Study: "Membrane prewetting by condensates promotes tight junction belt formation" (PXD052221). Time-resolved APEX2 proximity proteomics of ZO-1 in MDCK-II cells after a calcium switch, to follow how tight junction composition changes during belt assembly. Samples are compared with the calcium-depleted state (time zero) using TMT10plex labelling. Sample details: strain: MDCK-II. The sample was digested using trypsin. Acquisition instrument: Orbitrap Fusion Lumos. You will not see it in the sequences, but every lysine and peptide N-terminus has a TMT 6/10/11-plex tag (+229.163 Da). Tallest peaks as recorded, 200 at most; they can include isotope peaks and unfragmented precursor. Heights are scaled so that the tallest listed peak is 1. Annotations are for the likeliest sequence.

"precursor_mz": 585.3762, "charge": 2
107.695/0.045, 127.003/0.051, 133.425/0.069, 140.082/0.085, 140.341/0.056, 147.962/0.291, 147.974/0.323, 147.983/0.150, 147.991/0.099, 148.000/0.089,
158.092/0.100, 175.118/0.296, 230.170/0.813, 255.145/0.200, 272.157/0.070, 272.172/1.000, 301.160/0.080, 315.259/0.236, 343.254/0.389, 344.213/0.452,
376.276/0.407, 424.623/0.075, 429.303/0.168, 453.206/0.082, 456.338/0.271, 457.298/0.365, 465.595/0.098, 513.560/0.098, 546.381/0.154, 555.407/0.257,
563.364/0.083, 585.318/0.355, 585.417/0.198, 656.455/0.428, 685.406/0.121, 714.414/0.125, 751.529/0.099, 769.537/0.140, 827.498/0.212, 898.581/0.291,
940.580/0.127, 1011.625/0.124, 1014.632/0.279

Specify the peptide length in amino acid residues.
Number of residues: 8.

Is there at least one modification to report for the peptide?
No, none.

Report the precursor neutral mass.
Applying (m/z − 1.00728) × 2 yields 1168.738 Da.

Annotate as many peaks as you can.
- y1 +R, 175.118
- y2 +P, 272.172
- y6, 714.414
- y7 +L, 827.498
- b1 +L, 343.254
- b2 +L, 456.338
- b3 +V, 555.407
- b4 +T, 656.455
- b5 +L, 769.537
- b6 +E, 898.581
- y1-NH3, 158.092
- y2-NH3, 255.145
- b5-H2O, 751.529
- a1, 315.259
- tag ion, 230.170

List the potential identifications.
LLVTLEPR
Match probability: 99%